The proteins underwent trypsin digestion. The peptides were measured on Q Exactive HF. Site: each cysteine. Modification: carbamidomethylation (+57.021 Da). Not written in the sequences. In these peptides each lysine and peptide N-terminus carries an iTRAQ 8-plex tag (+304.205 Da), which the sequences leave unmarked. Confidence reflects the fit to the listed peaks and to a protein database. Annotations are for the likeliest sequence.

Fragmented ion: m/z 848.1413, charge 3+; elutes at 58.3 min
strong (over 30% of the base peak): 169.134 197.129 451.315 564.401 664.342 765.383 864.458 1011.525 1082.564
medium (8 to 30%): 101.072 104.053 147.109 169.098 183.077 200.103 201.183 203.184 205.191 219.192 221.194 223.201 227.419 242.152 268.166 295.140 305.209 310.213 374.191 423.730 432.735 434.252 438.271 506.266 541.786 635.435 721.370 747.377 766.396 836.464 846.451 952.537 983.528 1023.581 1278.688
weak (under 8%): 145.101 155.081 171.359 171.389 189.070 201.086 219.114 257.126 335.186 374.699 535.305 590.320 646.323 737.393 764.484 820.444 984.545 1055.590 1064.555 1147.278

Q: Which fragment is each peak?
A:
451.315: y1 +K
564.401: y2 +L
635.435: y3 +A
764.484: y4 +E
952.537: y6 +GM
1023.581: y7 +A
434.252: b1 +E
535.305: b2 +T
664.342: b3 +E
765.383: b4 +T
864.458: b5 +V
1011.525: b6 +F
1082.564: b7 +A
1278.688: b9 +PV
646.323: b3-H2O
747.377: b4-H2O
846.451: b5-H2O
1064.555: b7-H2O
737.393: a4
836.464: a5
983.528: a6
169.098: int. AP
169.134: int. PV-CO
183.077: int. EA-H2O
189.070: int. GM
197.129: int. PV
200.103: int. QA
201.086: int. EA
219.114: int. FA
268.166: int. APV
310.213: int. PVI
438.271: int. PVIQ
101.072: Imm-Q
104.053: Imm-M
305.209: cleaved tag

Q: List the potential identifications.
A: ETETVFAPVIQAGMEALK
Certainty: 0.99

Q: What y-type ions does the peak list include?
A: y1, y2, y3, y4, y6 and y7.